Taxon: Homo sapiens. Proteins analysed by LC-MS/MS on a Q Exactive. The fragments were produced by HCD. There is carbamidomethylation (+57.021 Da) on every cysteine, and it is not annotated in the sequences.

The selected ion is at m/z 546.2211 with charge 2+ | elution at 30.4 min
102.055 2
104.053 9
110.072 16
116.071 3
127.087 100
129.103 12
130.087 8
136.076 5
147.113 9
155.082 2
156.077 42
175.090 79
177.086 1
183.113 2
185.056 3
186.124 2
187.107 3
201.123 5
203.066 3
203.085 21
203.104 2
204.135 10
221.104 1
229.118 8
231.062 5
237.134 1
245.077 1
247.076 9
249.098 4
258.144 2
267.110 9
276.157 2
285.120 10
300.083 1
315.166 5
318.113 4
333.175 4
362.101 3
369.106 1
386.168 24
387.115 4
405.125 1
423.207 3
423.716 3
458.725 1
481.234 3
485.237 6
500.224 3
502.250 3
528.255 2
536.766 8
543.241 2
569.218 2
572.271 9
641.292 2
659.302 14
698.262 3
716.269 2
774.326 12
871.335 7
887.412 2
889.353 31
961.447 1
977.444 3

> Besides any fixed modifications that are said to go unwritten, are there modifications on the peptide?
Nope.

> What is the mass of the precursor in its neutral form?
From (m/z − 1.00728) × 2 we get 1090.428 Da.

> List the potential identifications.
AMDDSSVTEH
Confidence in the match: near certain, 99%

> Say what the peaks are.
  156.077 y1+ +H
  285.120 y2+ +E
  386.168 y3+ +T
  485.237 y4+ +V
  572.271 y5+ +S
  659.302 y6+ +S
  774.326 y7+ +D
  889.353 y8+ +D
  203.085 b2+ +AM
  318.113 b3+ +D
  267.110 y2-H2O+
  641.292 y6-H2O+
  175.090 a2+
  183.113 int(VT-H2O)
  185.056 int(DS-H2O)
  187.107 int(SV)
  201.123 int(VT)
  203.066 int(DS)
  231.062 int(DD)
  247.076 int(MD)
  362.101 int(MDD)
  405.125 int(DDSS)
  102.055 E immonium
  104.053 M immonium
  110.072 H immonium

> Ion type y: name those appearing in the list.
y1, y2, y3, y4, y5, y6, y7 and y8.

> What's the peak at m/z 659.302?
m/z 659.302, ion y6+, the last 6 residues (SSVTEH), charge 1+.